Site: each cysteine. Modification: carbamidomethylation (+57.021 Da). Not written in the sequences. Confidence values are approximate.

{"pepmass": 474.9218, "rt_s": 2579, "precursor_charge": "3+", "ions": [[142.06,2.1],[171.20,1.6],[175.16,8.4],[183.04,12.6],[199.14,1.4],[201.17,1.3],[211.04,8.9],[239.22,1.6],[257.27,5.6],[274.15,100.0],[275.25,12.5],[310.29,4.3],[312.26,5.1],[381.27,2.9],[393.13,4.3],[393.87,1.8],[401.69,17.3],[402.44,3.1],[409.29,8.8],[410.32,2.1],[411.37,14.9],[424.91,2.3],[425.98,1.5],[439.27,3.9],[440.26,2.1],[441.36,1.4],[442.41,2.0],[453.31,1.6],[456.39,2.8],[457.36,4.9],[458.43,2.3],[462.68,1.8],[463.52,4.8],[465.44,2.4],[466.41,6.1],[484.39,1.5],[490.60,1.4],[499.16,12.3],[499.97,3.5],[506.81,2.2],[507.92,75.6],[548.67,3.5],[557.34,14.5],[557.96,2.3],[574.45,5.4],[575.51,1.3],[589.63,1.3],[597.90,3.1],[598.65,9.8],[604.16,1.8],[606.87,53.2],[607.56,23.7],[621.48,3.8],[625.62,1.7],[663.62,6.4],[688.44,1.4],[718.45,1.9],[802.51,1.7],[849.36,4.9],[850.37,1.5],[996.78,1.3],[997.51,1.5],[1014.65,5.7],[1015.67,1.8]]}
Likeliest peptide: PIVVPDNNYVHR - 99%
Mods: none; Chemical formula: C64H99N19O18; Monoisotopic mass: 1421.7415 Da; Error: +1.4 ppm; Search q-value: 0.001; Specificity: one end was not made by the enzyme
Ion assignments: 175.16 = y1; 183.04 = a2; 211.04 = b2; 310.29 = b3; 312.26 = y2; 401.69 = y6++; 409.29 = b4; 410.32 = b4 M+1; 411.37 = y3; 499.16 = y8-H2O++ or y8-NH3++; 506.81 = b9++; 507.92 = y8++; 557.34 = y9++ or y4-NH3; 574.45 = y4; 575.51 = y4 M+1; 597.90 = y10-H2O++; 606.87 = y10++; 621.48 = b6; 663.62 = y11++; 849.36 = b8; 850.37 = b8 M+1; 1014.65 = y8; 1015.67 = y8 M+1

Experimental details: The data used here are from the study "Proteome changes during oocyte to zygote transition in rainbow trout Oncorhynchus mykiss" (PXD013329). Sample source (organism): Oncorhynchus mykiss. Experimental condition: material: egg; extract: 1% SDS lysate, in-gel trypsin digest. Proteolysis was carried out with trypsin. These are CID spectra acquired on LTQ Orbitrap Elite. Fragment tolerance: 0.5 m/z.